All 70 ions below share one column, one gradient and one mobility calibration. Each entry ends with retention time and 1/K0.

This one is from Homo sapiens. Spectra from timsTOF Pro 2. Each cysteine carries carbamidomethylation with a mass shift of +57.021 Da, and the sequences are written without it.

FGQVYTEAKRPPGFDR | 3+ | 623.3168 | 18.0 min | 0.855
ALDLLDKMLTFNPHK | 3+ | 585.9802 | 39.1 min | 0.848
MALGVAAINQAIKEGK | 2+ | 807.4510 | 32.4 min | 1.142
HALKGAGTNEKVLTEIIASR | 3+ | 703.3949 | 25.7 min | 0.952
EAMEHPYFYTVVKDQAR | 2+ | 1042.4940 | 25.0 min | 1.169
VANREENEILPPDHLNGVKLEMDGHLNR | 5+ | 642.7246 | 27.6 min | 0.895
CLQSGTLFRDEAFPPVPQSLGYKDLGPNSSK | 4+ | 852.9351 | 34.6 min | 1.058
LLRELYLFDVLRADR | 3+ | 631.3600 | 39.9 min | 0.886
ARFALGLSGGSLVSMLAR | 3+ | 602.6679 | 40.4 min | 0.927
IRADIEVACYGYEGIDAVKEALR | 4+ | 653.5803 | 38.2 min | 0.890
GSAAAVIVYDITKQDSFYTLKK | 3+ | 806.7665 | 38.2 min | 1.005
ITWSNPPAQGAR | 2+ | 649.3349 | 18.0 min | 0.910
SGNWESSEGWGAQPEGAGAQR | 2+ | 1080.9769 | 22.1 min | 1.130
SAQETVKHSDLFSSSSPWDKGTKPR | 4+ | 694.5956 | 18.5 min | 0.940
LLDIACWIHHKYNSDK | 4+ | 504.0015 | 32.2 min | 0.782
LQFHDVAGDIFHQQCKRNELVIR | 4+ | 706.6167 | 30.2 min | 0.917
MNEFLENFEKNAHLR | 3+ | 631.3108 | 33.6 min | 0.867
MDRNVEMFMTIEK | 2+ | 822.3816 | 31.7 min | 1.044
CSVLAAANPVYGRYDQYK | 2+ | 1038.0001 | 27.1 min | 1.180
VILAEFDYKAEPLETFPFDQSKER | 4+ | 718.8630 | 37.4 min | 0.991
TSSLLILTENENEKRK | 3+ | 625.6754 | 22.4 min | 0.861
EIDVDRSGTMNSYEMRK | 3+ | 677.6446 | 16.1 min | 0.883
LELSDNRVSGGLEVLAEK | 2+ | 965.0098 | 31.6 min | 1.147
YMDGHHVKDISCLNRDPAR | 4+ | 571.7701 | 12.8 min | 0.832
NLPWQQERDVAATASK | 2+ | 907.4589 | 22.2 min | 1.143
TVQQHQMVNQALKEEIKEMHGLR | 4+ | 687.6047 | 26.6 min | 0.900
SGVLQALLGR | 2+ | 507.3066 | 37.6 min | 0.811
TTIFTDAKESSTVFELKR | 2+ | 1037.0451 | 29.2 min | 1.239
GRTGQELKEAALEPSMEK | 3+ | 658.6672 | 15.6 min | 0.907
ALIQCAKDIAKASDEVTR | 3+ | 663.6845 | 23.8 min | 0.926
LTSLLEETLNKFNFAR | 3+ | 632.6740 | 42.0 min | 0.890
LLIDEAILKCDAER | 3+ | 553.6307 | 32.3 min | 0.818
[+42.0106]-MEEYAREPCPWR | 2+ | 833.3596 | 29.9 min | 1.051
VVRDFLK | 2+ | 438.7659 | 14.9 min | 0.787
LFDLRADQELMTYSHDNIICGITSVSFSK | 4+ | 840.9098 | 41.8 min | 1.033
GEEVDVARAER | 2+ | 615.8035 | 9.3 min | 0.891
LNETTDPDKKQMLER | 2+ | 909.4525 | 10.2 min | 1.079
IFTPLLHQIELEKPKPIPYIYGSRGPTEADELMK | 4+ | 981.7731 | 35.8 min | 1.106
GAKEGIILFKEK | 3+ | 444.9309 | 19.1 min | 0.759
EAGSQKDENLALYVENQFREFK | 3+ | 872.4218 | 38.3 min | 1.067
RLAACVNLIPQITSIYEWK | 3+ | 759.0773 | 41.7 min | 0.895
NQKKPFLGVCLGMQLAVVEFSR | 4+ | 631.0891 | 40.7 min | 0.880
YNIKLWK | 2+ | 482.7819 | 24.1 min | 0.827
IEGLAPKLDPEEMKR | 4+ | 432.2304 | 22.3 min | 0.790
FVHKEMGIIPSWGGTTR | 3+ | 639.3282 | 27.0 min | 0.925
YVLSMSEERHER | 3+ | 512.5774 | 12.8 min | 0.765
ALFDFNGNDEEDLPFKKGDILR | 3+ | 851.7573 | 36.2 min | 0.954
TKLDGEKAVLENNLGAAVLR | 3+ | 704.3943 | 30.4 min | 0.884
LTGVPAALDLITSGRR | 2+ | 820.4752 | 37.0 min | 1.146
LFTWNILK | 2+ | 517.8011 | 39.0 min | 0.843
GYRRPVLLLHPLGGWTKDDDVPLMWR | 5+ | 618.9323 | 36.0 min | 0.937
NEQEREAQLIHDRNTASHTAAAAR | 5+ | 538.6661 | 10.9 min | 0.831
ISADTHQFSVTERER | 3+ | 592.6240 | 13.9 min | 0.857
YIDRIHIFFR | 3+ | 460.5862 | 30.4 min | 0.785
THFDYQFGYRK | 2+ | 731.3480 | 18.3 min | 0.982
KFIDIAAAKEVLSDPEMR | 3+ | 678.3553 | 33.6 min | 0.961
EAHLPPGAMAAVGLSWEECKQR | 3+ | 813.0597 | 32.2 min | 1.087
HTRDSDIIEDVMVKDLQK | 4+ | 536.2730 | 31.3 min | 0.823
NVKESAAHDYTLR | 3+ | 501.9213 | 9.6 min | 0.833
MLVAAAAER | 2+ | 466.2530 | 10.9 min | 0.812
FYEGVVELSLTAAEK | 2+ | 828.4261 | 37.2 min | 1.124
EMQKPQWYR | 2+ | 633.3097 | 15.7 min | 0.906
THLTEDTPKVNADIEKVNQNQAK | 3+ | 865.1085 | 15.4 min | 1.029
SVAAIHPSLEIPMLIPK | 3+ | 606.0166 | 39.3 min | 0.867
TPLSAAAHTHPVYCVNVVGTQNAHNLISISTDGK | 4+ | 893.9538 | 30.4 min | 1.087
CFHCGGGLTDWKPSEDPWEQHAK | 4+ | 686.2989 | 26.3 min | 0.930
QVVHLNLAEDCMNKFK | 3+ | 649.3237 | 26.6 min | 0.904
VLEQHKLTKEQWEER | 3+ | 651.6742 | 11.5 min | 0.873
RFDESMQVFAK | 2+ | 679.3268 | 23.4 min | 0.974
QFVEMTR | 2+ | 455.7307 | 15.4 min | 0.783